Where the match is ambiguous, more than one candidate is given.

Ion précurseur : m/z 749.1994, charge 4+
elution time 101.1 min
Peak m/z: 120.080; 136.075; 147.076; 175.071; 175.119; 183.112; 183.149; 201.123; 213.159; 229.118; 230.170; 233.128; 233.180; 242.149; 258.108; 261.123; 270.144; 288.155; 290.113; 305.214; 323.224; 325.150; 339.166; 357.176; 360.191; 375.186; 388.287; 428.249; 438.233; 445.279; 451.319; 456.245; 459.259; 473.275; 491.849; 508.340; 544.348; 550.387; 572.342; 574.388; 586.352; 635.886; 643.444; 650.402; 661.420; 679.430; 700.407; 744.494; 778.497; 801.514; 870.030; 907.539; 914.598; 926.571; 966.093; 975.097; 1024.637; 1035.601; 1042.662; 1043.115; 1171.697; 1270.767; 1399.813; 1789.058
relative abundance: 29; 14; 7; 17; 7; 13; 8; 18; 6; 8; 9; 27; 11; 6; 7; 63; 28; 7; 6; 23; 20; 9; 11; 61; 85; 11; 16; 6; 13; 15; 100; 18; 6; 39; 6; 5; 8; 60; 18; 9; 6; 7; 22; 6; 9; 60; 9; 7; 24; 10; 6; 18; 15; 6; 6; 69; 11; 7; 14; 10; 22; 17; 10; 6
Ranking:
- SSLSVPYVIVPLK(tmtpro)TGLQEVEVK(tmtpro)	99%
Modified residues: a TMTpro tag on K13 and a TMTpro tag on K22 | Mass error: -0.8 ppm | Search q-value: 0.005 | Order not fixed by the main ion series: V5-I9, K13-L16
Fragment annotation:
imm(Y)	136.075
a(2)	147.076
b(2)	175.071
SL-H2O internal	183.112
SL internal	201.123
VI internal	213.159
EV internal	229.118
PY-CO internal	233.128
LQ internal	242.149
QE internal	258.108
PY internal	261.123
b(3)-H2O	270.144
b(3)	288.155
intact tag	305.214
b(4)-H2O	357.176
VPY internal	360.191
b(4)	375.186
y(1)	451.319
b(5)-H2O	456.245
VPYV internal	459.259
PYVI internal	473.275
y(2)	550.387
PYVIV internal	572.342
PLK(tmtpro) internal	643.444
y(12) 3+	650.402
y(3)-H2O	661.420
y(3)	679.430
PLK(tmtpro)T internal	744.494
y(4)	778.497
PLK(tmtpro)TG internal	801.514
y(10) 2+	870.030
y(5)	907.539
PLK(tmtpro)TGL internal	914.598
y(11) 2+	926.571
y(12)-H2O 2+	966.093
y(12) 2+	975.097
y(13) 2+	1024.637
y(6)	1035.601

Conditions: This sample is of Homo sapiens origin. The protease used was trypsin. MS instrument: Orbitrap Exploris 480 | fragmentation: HCD.